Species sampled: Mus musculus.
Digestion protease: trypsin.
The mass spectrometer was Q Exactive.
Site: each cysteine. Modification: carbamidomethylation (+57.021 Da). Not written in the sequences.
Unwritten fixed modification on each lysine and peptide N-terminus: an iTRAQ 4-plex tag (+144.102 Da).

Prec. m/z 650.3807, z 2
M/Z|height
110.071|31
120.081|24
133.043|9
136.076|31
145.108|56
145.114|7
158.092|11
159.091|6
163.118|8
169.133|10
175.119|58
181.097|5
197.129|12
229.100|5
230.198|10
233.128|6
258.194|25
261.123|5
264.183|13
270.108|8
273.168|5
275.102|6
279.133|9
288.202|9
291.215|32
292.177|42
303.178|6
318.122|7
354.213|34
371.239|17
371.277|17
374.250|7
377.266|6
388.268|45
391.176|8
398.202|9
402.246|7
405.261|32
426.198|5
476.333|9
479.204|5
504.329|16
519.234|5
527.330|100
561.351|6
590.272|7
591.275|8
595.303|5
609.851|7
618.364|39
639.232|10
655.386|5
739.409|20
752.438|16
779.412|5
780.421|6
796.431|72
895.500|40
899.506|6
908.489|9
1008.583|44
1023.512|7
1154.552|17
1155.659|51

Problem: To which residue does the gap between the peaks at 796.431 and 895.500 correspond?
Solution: The distance between the peaks is 99.069, which fits the residue mass of valine (V), 99.068.

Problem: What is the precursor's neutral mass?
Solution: 1298.747 Da, obtained as 2 × (m/z − 1.00728).

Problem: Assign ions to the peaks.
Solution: [(175.119, "y1"), (371.239, "y3"), (527.330, "y5"), (739.409, "y7"), (796.431, "y8"), (895.500, "y9"), (1008.583, "y10"), (292.177, "b1"), (405.261, "b2"), (504.329, "b3"), (561.351, "b4"), (158.092, "y1-NH3"), (354.213, "y3-NH3"), (264.183, "a1"), (377.266, "a2"), (476.333, "a3"), (169.133, "internal VP-CO"), (197.129, "internal VP"), (270.108, "internal GPD"), (120.081, "Imm-F"), (145.108, "tag ion")]

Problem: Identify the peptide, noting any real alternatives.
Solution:
1. FLVGPDGVPVR [confident, 99%]